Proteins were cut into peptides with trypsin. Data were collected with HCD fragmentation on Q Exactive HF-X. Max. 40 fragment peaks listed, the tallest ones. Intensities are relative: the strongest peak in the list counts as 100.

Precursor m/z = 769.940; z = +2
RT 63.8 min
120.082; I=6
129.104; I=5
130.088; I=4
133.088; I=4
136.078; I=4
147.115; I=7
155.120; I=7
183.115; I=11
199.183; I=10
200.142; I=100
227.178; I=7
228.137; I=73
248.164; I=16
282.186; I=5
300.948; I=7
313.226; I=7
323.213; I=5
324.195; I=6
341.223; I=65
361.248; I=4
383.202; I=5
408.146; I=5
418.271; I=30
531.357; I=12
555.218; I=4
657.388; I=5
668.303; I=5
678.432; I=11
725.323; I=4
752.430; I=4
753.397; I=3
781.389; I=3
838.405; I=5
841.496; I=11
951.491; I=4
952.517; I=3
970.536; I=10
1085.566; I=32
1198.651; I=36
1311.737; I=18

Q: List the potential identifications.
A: NLLLDEYFIGITK
Match confidence: high, 99%

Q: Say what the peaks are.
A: {"200.142": "a2", "228.137": "b2", "341.223": "b3", "1198.651": "y10", "1085.566": "y9", "418.271": "y4", "1311.737": "y11", "248.164": "y2", "531.357": "y5", "841.496": "y7", "678.432": "y6", "199.183": "int(LL-CO)", "970.536": "y8", "147.115": "y1", "313.226": "a3", "227.178": "int(LL)", "324.195": "b3-NH3", "120.082": "imm. F", "129.104": "y1-H2O", "323.213": "b3-H2O", "408.146": "int(DEY)", "361.248": "y3", "136.078": "imm. Y", "555.218": "int(DEYF)", "130.088": "y1-NH3", "952.517": "y8-H2O"}

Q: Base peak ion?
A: m/z 200.142: a2, the first 2 residues (NL), charge 1+, minus CO.

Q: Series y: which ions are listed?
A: y1, y2, y3, y4, y5, y6, y7, y8, y9, y10 and y11.

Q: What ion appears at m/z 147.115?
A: m/z 147.115 corresponds to y1, i.e. the last residue (K), charge 1+.